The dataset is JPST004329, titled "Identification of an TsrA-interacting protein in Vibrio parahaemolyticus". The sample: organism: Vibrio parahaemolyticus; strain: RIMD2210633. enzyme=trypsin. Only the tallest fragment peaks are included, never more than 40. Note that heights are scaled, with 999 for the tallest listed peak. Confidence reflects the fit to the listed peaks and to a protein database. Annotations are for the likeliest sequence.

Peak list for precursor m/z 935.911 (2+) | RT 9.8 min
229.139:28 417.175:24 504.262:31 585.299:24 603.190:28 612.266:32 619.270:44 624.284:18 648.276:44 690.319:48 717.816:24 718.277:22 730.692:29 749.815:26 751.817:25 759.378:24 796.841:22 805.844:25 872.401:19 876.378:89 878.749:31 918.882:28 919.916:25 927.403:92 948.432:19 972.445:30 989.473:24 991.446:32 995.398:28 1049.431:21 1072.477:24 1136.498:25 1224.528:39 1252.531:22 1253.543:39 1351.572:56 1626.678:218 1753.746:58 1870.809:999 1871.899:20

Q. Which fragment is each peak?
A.
504.262: y5
619.270: y6
690.319: y7
876.378: y9
989.473: y10
1136.498: y11
612.266: y12 2+
1351.572: y13
749.815: y14 2+
1626.678: y15
648.276: b5
1252.531: b11
972.445: y10-NH3
717.816: y14-CH4SO 2+
718.277: b6-NH3
927.403: p-NH3 2+
1870.809: p

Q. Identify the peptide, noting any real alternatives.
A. MIQM[Oxidation]QSM[Oxidation]LDAADNSGAR
Conf.: very strong, 98%

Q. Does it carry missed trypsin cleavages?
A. No missed cleavages.